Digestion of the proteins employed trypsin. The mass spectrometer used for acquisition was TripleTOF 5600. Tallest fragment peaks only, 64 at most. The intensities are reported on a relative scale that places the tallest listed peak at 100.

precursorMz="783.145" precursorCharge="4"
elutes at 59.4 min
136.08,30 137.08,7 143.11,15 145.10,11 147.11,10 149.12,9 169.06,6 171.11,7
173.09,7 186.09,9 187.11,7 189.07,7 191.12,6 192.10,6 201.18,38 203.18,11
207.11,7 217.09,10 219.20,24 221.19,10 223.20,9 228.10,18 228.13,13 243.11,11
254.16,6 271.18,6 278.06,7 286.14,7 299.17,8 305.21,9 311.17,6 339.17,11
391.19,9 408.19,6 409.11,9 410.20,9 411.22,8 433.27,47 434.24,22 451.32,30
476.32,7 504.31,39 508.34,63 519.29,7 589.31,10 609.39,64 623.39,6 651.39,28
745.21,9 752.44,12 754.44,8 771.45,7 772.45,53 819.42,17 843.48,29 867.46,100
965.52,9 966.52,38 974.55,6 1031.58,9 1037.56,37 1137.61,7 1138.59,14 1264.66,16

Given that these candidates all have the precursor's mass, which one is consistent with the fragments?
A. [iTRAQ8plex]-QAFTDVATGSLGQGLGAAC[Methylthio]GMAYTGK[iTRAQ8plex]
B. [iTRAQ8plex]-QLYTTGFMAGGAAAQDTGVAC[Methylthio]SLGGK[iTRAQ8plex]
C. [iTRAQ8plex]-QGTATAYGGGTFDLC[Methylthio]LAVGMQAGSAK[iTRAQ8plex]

It is A, [iTRAQ8plex]-QAFTDVATGSLGQGLGAAC[Methylthio]GMAYTGK[iTRAQ8plex]. Matched b and y ions by option: 14 for A, 3 for B and 3 for C.

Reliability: 99%
Identified fragments: 136.08 [Imm-Y], 171.11 [internal-VA], 173.09 [internal-AT], 186.09 [internal-GQ], 189.07 [internal-GM], 228.13 [internal-GLG], 278.06 [internal-AC[Methylthio]G], 299.17 [internal-LGQ], 409.11 [internal-AC[Methylthio]GM], 433.27 [b1], 451.32 [y1], 476.32 [a2], 504.31 [b2], 508.34 [y2], 609.39 [y3], 623.39 [a3], 651.39 [b3], 752.44 [b4], 754.44 [y4-H2O], 772.45 [y4], 843.48 [y5], 867.46 [b5], 966.52 [b6], 974.55 [y6], 1037.56 [b7], 1138.59 [b8], 1264.66 [b10-H2O]